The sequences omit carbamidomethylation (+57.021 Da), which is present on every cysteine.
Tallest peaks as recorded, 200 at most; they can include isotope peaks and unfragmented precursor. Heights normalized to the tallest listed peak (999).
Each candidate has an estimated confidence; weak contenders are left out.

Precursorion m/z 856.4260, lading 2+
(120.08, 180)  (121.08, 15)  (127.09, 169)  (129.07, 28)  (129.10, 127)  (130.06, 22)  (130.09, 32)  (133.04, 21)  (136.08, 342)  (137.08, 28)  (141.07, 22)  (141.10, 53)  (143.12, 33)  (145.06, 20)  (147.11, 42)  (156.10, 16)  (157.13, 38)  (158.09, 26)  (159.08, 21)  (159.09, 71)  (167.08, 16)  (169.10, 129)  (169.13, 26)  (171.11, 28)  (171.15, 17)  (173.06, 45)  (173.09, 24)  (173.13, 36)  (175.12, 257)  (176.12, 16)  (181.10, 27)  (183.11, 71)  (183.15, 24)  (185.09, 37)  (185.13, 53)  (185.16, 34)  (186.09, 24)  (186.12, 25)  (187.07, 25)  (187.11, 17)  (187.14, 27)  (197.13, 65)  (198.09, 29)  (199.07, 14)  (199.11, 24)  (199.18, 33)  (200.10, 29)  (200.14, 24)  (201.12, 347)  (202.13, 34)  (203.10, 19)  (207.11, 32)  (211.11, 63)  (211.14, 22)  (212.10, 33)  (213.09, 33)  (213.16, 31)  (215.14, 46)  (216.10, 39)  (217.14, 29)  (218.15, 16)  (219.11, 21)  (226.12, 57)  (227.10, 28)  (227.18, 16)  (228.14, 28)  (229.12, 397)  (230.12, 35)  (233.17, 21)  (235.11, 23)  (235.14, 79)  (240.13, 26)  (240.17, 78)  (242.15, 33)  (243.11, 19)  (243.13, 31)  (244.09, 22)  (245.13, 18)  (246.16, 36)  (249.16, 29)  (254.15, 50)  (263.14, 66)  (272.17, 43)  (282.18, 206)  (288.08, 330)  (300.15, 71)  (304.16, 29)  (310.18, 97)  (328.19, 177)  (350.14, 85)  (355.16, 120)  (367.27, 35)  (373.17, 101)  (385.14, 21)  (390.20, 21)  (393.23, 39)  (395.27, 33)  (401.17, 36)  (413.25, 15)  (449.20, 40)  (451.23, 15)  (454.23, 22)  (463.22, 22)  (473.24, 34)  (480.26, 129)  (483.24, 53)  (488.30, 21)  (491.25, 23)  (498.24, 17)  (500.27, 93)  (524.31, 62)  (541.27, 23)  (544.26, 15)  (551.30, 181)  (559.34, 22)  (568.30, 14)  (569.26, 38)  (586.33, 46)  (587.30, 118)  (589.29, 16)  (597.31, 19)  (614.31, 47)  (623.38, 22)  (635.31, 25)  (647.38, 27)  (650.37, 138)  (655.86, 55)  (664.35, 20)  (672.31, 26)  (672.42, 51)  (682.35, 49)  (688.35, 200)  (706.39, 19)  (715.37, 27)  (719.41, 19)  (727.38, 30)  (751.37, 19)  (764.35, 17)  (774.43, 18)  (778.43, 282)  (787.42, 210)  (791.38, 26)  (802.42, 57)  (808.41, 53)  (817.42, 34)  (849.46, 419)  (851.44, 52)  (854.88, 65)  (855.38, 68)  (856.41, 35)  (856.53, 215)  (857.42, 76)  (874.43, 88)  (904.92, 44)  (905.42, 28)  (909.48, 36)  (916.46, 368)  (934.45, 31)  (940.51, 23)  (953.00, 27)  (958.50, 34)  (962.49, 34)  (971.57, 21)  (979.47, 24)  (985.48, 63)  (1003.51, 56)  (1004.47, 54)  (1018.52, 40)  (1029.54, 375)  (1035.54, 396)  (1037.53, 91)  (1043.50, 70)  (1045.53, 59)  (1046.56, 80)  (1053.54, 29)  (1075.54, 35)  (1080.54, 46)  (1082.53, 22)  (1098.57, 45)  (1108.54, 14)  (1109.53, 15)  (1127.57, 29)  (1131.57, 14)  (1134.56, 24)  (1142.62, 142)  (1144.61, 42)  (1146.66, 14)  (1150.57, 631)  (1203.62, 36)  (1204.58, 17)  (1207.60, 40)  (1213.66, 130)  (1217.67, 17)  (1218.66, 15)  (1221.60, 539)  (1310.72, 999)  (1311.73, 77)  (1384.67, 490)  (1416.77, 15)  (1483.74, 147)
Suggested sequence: EVVYADWAQVASFAR - almost certain, 99%
Modified residues: none
Formula: C79H114N20O23
Calculated mass: 1710.8366 Da
Precursor mass error: +0.5 ppm
Cleavages seen: 13 of 14
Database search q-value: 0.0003
Observed mass: 1710.837 Da
Fragment annotation: [(175.12, "y1"), (246.16, "y2"), (393.23, "y3"), (480.26, "y4"), (551.30, "y5"), (650.37, "y6"), (778.43, "y7"), (849.46, "y8"), (1035.54, "y9"), (1150.57, "y10"), (1221.60, "y11"), (1384.67, "y12"), (1483.74, "y13"), (229.12, "b2"), (328.19, "b3"), (491.25, "b4"), (158.09, "y1-17"), (1018.52, "y9-17"), (1204.58, "y11-17"), (211.11, "b2-18"), (310.18, "b3-18"), (473.24, "b4-18"), (201.12, "a2"), (141.07, "AS-18 internal"), (143.12, "VA-28 internal"), (159.08, "AS internal"), (171.11, "VA internal"), (187.07, "AD internal"), (200.10, "AQ internal"), (200.14, "QV-28 internal"), (207.11, "YA-28 internal"), (219.11, "FA internal"), (228.14, "QV internal"), (235.11, "YA internal"), (235.14, "VY-28 internal"), (263.14, "VY internal"), (350.14, "YAD internal"), (449.20, "VYAD internal"), (120.08, "imm F"), (136.08, "imm Y"), (159.09, "imm W"), (121.08, "imm F M+1"), (137.08, "imm Y M+1"), (176.12, "y1 M+1"), (202.13, "a2 M+1"), (230.12, "b2 M+1")]

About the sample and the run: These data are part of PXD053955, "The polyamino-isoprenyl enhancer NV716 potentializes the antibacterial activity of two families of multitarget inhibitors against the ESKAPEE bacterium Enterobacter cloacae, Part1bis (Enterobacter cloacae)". Sample: Enterobacter cloacae. Digest: trypsin. Measurements were performed with Q Exactive Plus as the instrument. Processing: isotope clusters collapsed and converted to charge 1; other peaks left as measured.